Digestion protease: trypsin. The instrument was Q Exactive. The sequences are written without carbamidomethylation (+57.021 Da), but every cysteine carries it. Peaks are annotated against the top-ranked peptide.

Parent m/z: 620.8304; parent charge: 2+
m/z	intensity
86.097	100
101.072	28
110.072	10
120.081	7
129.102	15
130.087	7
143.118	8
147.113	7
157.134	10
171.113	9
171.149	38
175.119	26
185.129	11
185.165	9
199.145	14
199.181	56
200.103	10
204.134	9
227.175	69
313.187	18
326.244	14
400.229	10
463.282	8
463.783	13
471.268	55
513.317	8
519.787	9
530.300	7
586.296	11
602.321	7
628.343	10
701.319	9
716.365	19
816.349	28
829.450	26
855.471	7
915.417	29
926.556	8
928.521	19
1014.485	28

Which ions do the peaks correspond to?
m/z 86.097: imm(L/I)
m/z 101.072: imm(Q)
m/z 171.149: int VV-CO
m/z 175.119: y1
m/z 199.145: int VV
m/z 199.181: a2
m/z 200.103: int QA
m/z 227.175: b2
m/z 326.244: b3
m/z 471.268: y4
m/z 586.296: y5
m/z 701.319: y6
m/z 816.349: y7
m/z 915.417: y8
m/z 1014.485: y9

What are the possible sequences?
ILVVDDDPQAR, secure, 99%
Another precursor seems to contribute: VASENLDLPAGR (2+), giving b2 171.113, y4 400.229, y5 513.317, y6 628.343, y8 855.471